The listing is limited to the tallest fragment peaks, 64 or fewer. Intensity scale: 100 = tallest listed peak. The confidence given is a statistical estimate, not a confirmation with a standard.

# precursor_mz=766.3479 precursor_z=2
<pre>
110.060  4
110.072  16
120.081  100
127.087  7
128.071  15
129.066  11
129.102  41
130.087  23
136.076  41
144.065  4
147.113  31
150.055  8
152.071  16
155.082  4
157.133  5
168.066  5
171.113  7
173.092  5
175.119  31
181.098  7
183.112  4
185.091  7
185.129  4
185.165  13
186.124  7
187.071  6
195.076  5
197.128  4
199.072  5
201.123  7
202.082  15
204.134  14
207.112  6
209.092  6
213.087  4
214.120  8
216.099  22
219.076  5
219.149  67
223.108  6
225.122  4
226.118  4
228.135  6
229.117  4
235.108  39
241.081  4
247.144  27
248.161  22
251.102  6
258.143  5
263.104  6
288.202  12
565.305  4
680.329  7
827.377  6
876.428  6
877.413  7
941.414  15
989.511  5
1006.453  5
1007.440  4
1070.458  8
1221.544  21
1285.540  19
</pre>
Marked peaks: immonium F (120.081) | a2+ (219.149) | immonium Y (136.076) | y1+ (175.119) | b2+ (247.144) | int SQ (216.099) | y10-CH4SO+ (1221.544) | y10+ (1285.540) | y7+ (941.414) | y2+ (288.202) | y8+ (1070.458) | y5+ (680.329) | y7-CH4SO+ (877.413) | y6+ (827.377) | y8-CH4SO+ (1006.453) | y4+ (565.305)
Matches: {"FVSQENM[Oxidation]DNYLR": "99%"}
Modifications: oxidation on M7
Elemental formula: C65H98N18O23S
Calculated mass: 1530.6773 Da
Error: +2.6 ppm
Backbone bonds with an ion: 8 of 11
Taxon: Taeniopygia guttata
Order not fixed by the main ion series: F1-V2, S3-Q4, N9-Y10

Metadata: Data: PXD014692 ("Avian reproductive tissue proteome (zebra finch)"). The analysed material came from Taeniopygia guttata. Sample conditions: run type: fraction series; extract: RIPA buffer protein extract, SDS-PAGE in-gel tryptic digest. Digestion was done with trypsin. Recorded with HCD fragmentation (instrument: Q Exactive).